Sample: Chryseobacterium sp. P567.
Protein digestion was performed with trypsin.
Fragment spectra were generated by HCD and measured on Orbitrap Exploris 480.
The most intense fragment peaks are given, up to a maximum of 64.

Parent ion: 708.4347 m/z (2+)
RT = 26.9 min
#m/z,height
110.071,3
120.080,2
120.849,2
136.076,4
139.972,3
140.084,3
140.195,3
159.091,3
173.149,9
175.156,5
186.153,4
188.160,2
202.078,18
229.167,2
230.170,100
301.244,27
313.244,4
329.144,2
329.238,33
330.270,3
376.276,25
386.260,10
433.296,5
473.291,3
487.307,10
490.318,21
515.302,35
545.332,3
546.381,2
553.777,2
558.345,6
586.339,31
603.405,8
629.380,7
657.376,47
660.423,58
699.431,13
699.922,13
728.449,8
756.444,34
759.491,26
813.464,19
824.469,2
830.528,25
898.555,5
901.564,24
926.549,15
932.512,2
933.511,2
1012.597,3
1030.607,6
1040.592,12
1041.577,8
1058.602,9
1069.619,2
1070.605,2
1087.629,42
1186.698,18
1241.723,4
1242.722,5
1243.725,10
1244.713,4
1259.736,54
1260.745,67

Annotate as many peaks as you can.
y1 +K(tmt)	376.276
y2 +N	490.318
y3 +L	603.405
y4 +G	660.423
y5 +V	759.491
y6 +A	830.528
y7 +A	901.564
y8 +E	1030.607
y9 +G	1087.629
b1 +(tmt)-V	329.238
b2 +G	386.260
b3 +E	515.302
b4 +A	586.339
b5 +A	657.376
b6 +V	756.444
b7 +G	813.464
b8 +L	926.549
b9 +N	1040.592
y2-NH3	473.291
y8-H2O	1012.597
y9-H2O	1069.619
y9-NH3	1070.605
a1	301.244
a3	487.307
a4	558.345
a5	629.380
a6	728.449
a8	898.555
precursor-H2O++	699.431
precursor-NH3++	699.922
int GEAA	329.144
tag ion	230.170

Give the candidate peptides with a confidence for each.
(tmt)-VGEAAVGLNK(tmt)
Confidence: 99%

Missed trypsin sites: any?
Zero.

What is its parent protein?
Hemin ABC transporter substrate-binding protein (EU348_08890, A0A411DLP3, Chryseobacterium indologenes), residues 276 to 285.